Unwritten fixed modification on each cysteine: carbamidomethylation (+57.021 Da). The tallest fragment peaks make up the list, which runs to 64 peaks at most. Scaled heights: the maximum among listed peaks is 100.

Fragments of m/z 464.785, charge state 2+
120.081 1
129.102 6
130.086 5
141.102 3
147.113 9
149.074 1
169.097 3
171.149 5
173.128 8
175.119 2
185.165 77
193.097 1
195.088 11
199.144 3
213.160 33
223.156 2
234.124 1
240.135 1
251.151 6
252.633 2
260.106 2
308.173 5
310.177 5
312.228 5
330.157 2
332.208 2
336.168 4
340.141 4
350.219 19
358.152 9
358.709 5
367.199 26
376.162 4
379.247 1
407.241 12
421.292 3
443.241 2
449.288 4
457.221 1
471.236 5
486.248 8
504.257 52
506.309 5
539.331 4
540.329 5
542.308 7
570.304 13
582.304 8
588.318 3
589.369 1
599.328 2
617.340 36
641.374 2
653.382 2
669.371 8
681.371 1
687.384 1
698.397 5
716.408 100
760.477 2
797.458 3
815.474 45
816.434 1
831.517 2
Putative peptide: IVVLHGYK
Chance of being right: 0.99
Not ruled out: n/a
Formula: C45H73N11O10
Monoisotopic mass: 927.5542 Da
Share of listed intensity explained: 80%
Bonds covered: 7 of 7
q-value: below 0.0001
Protein: Cytochrome P450 2E1 (Cyp2e1, Q05421)
Observed mass: 927.555 Da
Residues whose order the peaks leave open: none
Marked peaks:
- 129.102: y1-H2O
- 130.086: y1-NH3
- 147.113: y1
- 171.149: internal VV-CO
- 185.165: a2
- 195.088: internal HG
- 199.144: internal VV
- 213.160: b2
- 223.156: internal LH-CO
- 251.151: internal LH
- 252.633: y4^2
- 308.173: internal LHG
- 310.177: y2
- 312.228: b3
- 350.219: internal VLH
- 358.152: internal HGY
- 358.709: y6^2
- 367.199: y3
- 407.241: internal VLHG
- 449.288: internal VVLH
- 471.236: internal LHGY
- 486.248: y4-H2O
- 504.257: y4
- 617.340: y5
- 716.408: y6
- 815.474: y7

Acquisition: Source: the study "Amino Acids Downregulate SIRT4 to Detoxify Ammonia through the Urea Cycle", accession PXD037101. The sample under study is from Mus musculus. The sample: material: liver; extract: carbamyl-lysine peptide immunoenrichment. Digestion of the proteins employed trypsin. The instrument in this experiment was Orbitrap Fusion Lumos; ions were fragmented by HCD.